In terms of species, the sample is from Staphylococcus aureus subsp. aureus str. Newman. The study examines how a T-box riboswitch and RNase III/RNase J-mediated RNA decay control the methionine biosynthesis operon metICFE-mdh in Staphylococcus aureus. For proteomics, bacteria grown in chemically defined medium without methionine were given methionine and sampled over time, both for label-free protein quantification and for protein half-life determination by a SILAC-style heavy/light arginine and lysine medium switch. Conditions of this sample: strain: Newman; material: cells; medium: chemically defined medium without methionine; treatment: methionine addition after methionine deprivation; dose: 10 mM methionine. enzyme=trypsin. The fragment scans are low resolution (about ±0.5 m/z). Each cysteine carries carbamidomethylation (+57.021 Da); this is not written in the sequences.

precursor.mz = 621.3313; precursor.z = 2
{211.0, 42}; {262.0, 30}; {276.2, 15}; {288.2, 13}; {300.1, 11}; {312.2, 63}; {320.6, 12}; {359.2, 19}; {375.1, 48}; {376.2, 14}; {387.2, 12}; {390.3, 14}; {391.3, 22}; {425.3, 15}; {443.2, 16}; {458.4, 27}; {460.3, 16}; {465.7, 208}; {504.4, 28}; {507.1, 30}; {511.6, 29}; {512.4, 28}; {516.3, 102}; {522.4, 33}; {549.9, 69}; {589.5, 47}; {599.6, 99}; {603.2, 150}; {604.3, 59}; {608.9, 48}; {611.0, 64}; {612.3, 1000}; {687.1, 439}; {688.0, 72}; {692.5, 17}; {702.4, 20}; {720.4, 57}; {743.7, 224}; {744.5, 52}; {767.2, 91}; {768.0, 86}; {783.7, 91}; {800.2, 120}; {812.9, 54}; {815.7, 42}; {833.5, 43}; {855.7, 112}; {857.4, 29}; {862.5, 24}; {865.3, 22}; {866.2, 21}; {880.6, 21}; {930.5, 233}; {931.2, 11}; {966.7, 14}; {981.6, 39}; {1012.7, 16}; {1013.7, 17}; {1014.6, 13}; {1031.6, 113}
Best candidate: (+26.02)-IATPIVACNEK - 85%
Mods: an acetaldehyde adduct on the N-terminus
Monoisotopic mass: 1240.6486 Da
Error: -0.4 ppm
Matched intensity: 47%
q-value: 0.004
Taxon: Staphylococcus aureus
Observed mass: 1240.648 Da
Annotated peaks:
- b2, 211.0
- b3, 312.2
- b4-H2O, 391.3
- y8^2, 465.7
- b5-H2O, 504.4
- y9^2, 516.3
- b5, 522.4
- y5-H2O or b6-H2O, 603.2
- precursor-H2O^2, 612.3
- y6, 720.4
- y7, 833.5
- y8, 930.5
- y9, 1031.6